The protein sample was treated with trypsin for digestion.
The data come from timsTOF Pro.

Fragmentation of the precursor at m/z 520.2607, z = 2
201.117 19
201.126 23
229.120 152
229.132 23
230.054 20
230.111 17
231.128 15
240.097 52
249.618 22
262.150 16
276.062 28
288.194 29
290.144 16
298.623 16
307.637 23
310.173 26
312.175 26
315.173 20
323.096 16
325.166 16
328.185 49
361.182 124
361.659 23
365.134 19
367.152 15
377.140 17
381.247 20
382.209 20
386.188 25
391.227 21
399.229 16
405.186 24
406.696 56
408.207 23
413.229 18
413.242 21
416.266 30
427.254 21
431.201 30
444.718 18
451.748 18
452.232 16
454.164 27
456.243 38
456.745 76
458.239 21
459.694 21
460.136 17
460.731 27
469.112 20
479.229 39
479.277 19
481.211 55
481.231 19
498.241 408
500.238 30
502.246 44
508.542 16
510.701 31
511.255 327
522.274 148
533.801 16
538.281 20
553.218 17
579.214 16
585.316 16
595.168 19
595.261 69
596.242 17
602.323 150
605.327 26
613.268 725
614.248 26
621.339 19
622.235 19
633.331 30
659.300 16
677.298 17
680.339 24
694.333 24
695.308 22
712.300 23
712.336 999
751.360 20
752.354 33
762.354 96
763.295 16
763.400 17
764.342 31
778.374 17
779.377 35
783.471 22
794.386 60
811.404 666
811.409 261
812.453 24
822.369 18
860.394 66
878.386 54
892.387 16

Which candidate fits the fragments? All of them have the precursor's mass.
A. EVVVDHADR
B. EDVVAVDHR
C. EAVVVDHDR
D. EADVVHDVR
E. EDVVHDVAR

A.

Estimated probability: 99%
Peaks accounted for: y2 at 290.14; y3 at 361.18; y4 at 498.24; y5 at 613.27; y6 at 712.34; y7 at 811.40; b2 at 229.12; b3 at 328.19; b4 at 427.25; y4-NH3 at 481.21; y5-H2O at 595.26; y5-NH3 at 596.24; y5-NH3²⁺ at 298.62; y6-NH3 at 695.31; b3-H2O at 310.17; precursor-H2O²⁺ at 511.26; int VVVD at 413.24